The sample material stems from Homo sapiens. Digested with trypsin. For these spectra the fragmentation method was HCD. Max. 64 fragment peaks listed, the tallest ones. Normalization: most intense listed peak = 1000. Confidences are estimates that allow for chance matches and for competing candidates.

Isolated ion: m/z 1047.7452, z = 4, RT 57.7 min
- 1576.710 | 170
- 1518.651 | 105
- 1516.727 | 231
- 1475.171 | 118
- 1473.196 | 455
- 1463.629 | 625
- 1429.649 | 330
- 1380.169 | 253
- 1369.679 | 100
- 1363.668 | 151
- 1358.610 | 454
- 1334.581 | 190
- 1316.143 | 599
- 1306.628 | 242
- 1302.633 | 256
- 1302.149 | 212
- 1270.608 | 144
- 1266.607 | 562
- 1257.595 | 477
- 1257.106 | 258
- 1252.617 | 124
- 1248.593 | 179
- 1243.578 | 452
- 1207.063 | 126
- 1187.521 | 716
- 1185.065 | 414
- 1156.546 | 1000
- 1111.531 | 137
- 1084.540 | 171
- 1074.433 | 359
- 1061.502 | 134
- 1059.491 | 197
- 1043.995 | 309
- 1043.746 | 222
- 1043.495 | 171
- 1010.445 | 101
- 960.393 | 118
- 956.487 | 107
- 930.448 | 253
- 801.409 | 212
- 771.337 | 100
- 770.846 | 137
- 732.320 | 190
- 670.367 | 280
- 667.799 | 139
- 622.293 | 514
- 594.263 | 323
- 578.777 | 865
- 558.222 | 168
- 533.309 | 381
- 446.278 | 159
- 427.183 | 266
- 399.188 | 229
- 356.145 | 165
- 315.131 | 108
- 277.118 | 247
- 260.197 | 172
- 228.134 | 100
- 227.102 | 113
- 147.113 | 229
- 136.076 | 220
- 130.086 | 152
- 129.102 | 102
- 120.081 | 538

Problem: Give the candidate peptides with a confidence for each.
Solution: (pyro)-QSDIMMRDNLFEIVTTSRTFYVQADSPEEMHSWIK
Match confidence: 99%

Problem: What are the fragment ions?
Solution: F immonium (120.08) | y1-18 (129.10) | y1-17 (130.09) | Y immonium (136.08) | y1 (147.11) | PE internal (227.10) | NL internal (228.13) | y2 (260.20) | FE internal (277.12) | QAD internal (315.13) | PEE internal (356.15) | a4 (399.19) | b4 (427.18) | y3 (446.28) | y4 (533.31) | b5 (558.22) | y9^2 (578.78) | b10^2 (594.26) | y10^2 (622.29) | b11^2 (667.80) | y5 (670.37) | b12^2 (732.32) | y13-17^2 (770.85) | y6 (801.41) | y7 (930.45) | b8 (960.39) | prec-17^4 (1043.50) | prec-17^4 iso1 (1043.75) | prec-17^4 iso2 (1044.00) | y8 (1059.49) | b9 (1074.43) | b19^2 (1111.53) | y9 (1156.55) | b20^2 (1185.07) | b10 (1187.52) | y10 (1243.58) | y21-17^2 (1248.59) | y21^2 (1257.11) | b21-18^2 (1257.60) | b21^2 (1266.61) | y22^2 (1306.63) | b22^2 (1316.14) | b11 (1334.58) | y11 (1358.61) | b23^2 (1380.17) | y12 (1429.65) | b12 (1463.63) | b25^2 (1473.20) | b26^2 (1516.73) | b13 (1576.71)